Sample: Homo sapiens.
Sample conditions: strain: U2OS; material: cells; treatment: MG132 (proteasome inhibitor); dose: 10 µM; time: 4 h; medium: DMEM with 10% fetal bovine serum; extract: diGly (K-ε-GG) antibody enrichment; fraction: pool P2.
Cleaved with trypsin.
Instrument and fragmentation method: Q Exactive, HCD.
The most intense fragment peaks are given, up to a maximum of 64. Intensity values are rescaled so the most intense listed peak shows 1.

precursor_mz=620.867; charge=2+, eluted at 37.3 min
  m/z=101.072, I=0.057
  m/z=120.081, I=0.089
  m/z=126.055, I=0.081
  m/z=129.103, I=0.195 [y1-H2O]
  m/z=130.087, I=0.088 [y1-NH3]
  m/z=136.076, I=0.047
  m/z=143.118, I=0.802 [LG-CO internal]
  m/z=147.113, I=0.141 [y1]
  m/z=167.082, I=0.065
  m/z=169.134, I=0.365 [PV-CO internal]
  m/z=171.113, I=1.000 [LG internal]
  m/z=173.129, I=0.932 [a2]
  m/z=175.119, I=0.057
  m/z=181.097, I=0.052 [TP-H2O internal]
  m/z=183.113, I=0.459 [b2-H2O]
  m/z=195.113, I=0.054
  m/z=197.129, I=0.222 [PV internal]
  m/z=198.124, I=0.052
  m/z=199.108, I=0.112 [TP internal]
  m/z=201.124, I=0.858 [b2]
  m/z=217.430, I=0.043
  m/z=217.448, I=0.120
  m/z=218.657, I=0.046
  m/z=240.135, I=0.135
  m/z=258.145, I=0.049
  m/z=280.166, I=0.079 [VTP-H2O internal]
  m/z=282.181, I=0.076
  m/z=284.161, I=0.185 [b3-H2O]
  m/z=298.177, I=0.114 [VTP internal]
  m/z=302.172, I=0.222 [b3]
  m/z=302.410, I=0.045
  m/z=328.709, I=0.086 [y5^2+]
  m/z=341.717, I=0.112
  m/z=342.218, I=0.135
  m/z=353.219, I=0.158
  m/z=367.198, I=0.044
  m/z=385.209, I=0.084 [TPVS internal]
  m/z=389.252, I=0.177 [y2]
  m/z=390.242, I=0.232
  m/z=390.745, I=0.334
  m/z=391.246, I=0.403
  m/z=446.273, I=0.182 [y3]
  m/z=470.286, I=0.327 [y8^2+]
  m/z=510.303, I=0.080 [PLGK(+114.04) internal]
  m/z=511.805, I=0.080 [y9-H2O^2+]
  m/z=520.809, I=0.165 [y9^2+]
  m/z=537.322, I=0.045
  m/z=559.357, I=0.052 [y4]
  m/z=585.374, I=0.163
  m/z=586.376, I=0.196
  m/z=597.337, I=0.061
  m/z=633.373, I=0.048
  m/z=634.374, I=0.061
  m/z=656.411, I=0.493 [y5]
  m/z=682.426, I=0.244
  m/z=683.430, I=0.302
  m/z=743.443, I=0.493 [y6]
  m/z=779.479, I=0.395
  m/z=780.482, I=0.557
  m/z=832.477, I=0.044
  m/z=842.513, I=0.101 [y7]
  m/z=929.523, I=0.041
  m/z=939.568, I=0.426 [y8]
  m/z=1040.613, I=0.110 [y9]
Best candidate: TVTPVSPLGK(+114.04)K
Match confidence: secure, 99%
Runners-up: none in contention
Explained intensity: 65%
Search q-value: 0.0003